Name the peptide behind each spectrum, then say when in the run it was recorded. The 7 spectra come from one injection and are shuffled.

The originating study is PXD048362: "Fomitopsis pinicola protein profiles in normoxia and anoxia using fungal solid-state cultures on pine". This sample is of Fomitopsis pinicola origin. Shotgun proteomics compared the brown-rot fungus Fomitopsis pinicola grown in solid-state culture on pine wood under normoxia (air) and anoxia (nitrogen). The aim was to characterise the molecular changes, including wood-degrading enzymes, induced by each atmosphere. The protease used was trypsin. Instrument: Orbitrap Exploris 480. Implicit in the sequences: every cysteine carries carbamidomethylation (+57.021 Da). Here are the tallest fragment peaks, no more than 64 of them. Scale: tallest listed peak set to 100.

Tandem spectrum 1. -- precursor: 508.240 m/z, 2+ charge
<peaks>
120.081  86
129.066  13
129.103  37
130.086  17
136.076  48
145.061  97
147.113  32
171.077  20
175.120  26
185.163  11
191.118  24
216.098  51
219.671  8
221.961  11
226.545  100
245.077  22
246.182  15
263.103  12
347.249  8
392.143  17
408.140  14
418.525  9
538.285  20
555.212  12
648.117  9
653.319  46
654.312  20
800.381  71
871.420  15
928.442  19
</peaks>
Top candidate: SGAFDEYVK (0.99)
Peak labels: y1 at 147.113, y2 at 246.182, y4 at 538.285, y5 at 653.319, y6 at 800.381, y7 at 871.420, y8 at 928.442, b2 at 145.061, b3 at 216.098, y1-H2O at 129.103, y1-NH3 at 130.086, int(GA) at 129.066, int(DE) at 245.077, int(FD) at 263.103, int(FDE) at 392.143, int(DEY) at 408.140, int(FDEY) at 555.212, imm. F at 120.081, imm. Y at 136.076
RT: 39.9 min

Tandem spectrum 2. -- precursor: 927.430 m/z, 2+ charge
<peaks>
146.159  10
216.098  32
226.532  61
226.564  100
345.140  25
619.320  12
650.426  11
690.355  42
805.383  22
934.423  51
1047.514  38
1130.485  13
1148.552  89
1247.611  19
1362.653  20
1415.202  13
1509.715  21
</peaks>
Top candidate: SQEFDVTLEDAGASATGR (0.99)
Peak labels: y7 at 619.320, y8 at 690.355, y9 at 805.383, y10 at 934.423, y11 at 1047.514, y12 at 1148.552, y13 at 1247.611, y14 at 1362.653, y15 at 1509.715, b2 at 216.098, b3 at 345.140
RT: 62.1 min

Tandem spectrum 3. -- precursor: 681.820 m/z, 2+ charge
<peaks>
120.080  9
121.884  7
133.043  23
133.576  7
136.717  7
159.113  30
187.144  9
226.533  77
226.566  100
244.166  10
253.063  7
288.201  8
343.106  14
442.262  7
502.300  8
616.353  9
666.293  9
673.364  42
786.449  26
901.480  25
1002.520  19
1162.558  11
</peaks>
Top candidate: EACTDLGNVDRL (0.99)
Peak labels: y2 at 288.201, y4 at 502.300, y5 at 616.353, y6 at 673.364, y7 at 786.449, y8 at 901.480, y9 at 1002.520, y10 at 1162.558, b3-H2O at 343.106, imm. C(cam) at 133.043
RT: 50.1 min

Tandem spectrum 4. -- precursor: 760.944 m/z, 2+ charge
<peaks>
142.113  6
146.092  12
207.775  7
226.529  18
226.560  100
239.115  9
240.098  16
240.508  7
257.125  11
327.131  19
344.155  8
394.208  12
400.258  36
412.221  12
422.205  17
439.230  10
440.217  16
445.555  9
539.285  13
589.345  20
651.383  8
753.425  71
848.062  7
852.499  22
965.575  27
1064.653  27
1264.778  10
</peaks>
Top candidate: QQSIVIVPANAPGVK (0.99)
Peak labels: y4 at 400.258, y8 at 753.425, y9 at 852.499, y10 at 965.575, y11 at 1064.653, y13 at 1264.778, b2 at 257.125, b3 at 344.155, b2-H2O at 239.115, b2-NH3 at 240.098, b3-NH3 at 327.131, b4-H2O at 439.230, b4-NH3 at 440.217, b5-NH3 at 539.285, b6-H2O at 651.383
RT: 54.5 min

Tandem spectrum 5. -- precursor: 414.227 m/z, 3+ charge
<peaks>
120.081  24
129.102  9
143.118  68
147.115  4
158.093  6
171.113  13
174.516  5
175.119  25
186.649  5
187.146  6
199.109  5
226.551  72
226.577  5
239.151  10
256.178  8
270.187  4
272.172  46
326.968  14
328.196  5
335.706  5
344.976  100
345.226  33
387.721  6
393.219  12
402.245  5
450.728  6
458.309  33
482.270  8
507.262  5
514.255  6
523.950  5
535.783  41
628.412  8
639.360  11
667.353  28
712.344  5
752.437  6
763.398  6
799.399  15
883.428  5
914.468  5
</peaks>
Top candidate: GLGLDDRLEPR (0.99)
Peak labels: y1 at 175.119, y2 at 272.172, y5 2+ at 335.706, y6 2+ at 393.219, y7 2+ at 450.728, y9 2+ at 535.783, b2 at 171.113, y1-NH3 at 158.093, y7-NH3 at 883.428, a2 at 143.118
Likely interfering peptide: VRPEQGLLGLR, 3+, precursor 413.25. Ions: b2 at 256.178, y3 at 345.226, y4 at 458.309, b4 at 482.270, y6 at 628.412, b6 at 667.353
RT: 41.1 min

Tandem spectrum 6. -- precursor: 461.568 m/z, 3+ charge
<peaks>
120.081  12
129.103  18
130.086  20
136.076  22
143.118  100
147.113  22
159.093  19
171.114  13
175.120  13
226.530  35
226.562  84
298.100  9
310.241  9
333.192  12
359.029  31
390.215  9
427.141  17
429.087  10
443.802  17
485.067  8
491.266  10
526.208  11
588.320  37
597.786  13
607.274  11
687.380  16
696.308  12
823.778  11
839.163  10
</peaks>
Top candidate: GLECHVVPTGWK (0.99)
Peak labels: y1 at 147.113, y2 at 333.192, y3 at 390.215, y4 at 491.266, y5 at 588.320, y6 at 687.380, b2 at 171.114, b6 at 696.308, y1-H2O at 129.103, y1-NH3 at 130.086, y10-H2O 2+ at 597.786, a2 at 143.118, int(CH) at 298.100, int(ECH) at 427.141, int(ECHV) at 526.208, imm. W at 159.093
RT: 42.1 min

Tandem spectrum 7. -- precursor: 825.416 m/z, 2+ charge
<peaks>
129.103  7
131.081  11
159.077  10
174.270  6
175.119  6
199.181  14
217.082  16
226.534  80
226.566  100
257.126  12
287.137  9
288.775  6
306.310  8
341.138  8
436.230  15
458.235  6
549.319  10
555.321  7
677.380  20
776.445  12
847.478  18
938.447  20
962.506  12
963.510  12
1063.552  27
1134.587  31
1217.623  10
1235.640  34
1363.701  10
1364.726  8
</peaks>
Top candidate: SAQQTATDAVQIFGGR (0.99)
Peak labels: y1 at 175.119, y4 at 436.230, y5 at 549.319, y6 at 677.380, y7 at 776.445, y8 at 847.478, y9 at 962.506, y10 at 1063.552, y11 at 1134.587, y12 at 1235.640, y13 at 1363.701, b2 at 159.077, b3 at 287.137, y12-H2O at 1217.623, a2 at 131.081, int(TD) at 217.082, int(QQ) at 257.126, y9 iso1 at 963.510
RT: 61.3 min